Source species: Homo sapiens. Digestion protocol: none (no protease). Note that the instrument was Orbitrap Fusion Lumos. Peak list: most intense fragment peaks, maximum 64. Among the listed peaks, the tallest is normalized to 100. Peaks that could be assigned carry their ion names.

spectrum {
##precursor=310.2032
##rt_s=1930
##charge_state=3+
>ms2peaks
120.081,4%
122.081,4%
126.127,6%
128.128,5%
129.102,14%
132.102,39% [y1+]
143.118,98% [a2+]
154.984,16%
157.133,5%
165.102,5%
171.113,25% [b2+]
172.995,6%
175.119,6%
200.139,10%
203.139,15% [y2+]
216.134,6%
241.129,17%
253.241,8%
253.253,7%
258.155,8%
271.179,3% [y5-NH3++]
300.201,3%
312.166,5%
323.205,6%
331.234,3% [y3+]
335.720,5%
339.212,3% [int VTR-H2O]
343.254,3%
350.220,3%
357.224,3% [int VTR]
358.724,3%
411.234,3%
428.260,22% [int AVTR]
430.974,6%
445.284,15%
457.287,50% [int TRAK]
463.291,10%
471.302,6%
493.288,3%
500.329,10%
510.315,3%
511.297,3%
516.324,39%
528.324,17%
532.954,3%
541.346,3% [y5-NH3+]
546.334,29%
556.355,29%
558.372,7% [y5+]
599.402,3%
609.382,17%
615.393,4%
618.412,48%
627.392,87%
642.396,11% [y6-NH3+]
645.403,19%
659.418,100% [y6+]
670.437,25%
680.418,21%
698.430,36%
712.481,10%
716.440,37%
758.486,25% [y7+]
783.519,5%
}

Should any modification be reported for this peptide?
No, none to report.

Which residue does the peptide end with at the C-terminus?
It is leucine or isoleucine (L/I).

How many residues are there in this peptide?
9 residues.

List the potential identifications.
VAVTRAKAL [near certain]

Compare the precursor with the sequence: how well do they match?
Referenced to the computed m/z of 310.2028, the error is +1.3 ppm.